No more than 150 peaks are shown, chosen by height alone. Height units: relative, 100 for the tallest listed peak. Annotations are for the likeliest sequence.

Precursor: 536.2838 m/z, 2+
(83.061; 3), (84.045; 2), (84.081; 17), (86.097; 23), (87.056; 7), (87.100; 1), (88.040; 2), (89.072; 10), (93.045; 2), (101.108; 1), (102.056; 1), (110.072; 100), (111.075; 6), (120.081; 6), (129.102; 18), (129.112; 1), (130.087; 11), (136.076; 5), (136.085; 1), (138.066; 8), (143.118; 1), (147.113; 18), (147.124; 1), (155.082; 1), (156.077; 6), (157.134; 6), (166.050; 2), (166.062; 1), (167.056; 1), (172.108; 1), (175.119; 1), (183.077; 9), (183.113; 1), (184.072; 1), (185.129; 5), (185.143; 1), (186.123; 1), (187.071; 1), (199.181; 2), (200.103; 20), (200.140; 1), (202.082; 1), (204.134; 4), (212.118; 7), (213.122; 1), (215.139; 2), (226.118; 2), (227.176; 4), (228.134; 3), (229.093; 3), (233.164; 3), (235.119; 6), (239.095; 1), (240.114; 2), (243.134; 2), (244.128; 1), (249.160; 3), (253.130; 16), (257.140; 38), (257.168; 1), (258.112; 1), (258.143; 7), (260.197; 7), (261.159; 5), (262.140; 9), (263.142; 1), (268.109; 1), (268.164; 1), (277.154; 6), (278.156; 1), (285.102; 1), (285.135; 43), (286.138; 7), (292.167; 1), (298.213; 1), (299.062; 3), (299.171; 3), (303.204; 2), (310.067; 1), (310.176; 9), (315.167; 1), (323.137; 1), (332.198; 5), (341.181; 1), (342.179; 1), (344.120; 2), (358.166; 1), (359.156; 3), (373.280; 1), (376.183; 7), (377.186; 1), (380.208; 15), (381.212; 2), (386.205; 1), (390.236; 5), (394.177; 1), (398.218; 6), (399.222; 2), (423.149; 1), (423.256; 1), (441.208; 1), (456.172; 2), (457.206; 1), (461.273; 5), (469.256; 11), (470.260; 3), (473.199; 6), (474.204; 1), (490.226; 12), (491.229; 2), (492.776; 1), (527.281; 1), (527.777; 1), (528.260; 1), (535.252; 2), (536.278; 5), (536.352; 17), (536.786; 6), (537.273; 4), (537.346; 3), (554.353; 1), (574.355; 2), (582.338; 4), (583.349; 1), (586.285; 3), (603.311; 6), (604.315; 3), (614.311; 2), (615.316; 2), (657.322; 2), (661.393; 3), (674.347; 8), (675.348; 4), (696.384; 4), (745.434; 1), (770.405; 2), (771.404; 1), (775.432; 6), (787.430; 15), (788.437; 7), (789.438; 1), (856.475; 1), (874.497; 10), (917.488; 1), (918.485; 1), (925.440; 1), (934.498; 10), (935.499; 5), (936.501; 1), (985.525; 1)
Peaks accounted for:
m/z 147.113: y1
m/z 262.140: y2
m/z 376.183: y3
m/z 490.226: y4
m/z 603.311: y5
m/z 674.347: y6
m/z 787.430: y7
m/z 934.498: y8
m/z 285.135: b2
m/z 398.218: b3
m/z 469.256: b4
m/z 582.338: b5
m/z 696.384: b6
m/z 129.102: y1-H2O
m/z 130.087: y1-NH3
m/z 244.128: y2-H2O
m/z 359.156: y3-NH3
m/z 473.199: y4-NH3
m/z 586.285: y5-NH3
m/z 657.322: y6-NH3
m/z 770.405: y7-NH3
m/z 380.208: b3-H2O
m/z 257.140: a2
m/z 527.281: p-H2O^2+
m/z 157.134: internal LA-CO
m/z 185.129: internal LA
m/z 200.140: internal IN-CO
m/z 228.134: internal IN
m/z 229.093: internal NN
m/z 233.164: internal FL-CO
m/z 261.159: internal FL
m/z 298.213: internal LAI
m/z 299.171: internal AIN
m/z 332.198: internal FLA
m/z 342.179: internal INN
m/z 344.120: internal NND
m/z 457.206: internal INND
m/z 84.081: Imm-K-NH3
m/z 86.097: Imm-L/I
m/z 87.056: Imm-N
m/z 88.040: Imm-D
m/z 101.108: Imm-K
m/z 110.072: Imm-H
m/z 120.081: Imm-F
m/z 87.100: Imm-L/I iso1
m/z 111.075: Imm-H iso1
m/z 258.143: a2 iso1
m/z 263.142: y2 iso1
m/z 286.138: b2 iso1
m/z 377.186: y3 iso1
m/z 381.212: b3-H2O iso1
m/z 399.222: b3 iso1
m/z 470.260: b4 iso1
m/z 474.204: y4-NH3 iso1
m/z 491.229: y4 iso1
m/z 604.315: y5 iso1
m/z 675.348: y6 iso1
m/z 771.404: y7-NH3 iso1
m/z 788.437: y7 iso1
m/z 789.438: y7 iso2
m/z 935.499: y8 iso1
m/z 936.501: y8 iso2
Candidate: HFLAINNDK
How sure: confident, 99%
Competing matches: none close
Calculated mass: 1070.5509 Da
Error: +2.0 ppm
Backbone bonds with an ion: 8 of 8
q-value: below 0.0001

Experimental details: The proteins had been digested by trypsin. The technique used to fragment the peptides was HCD.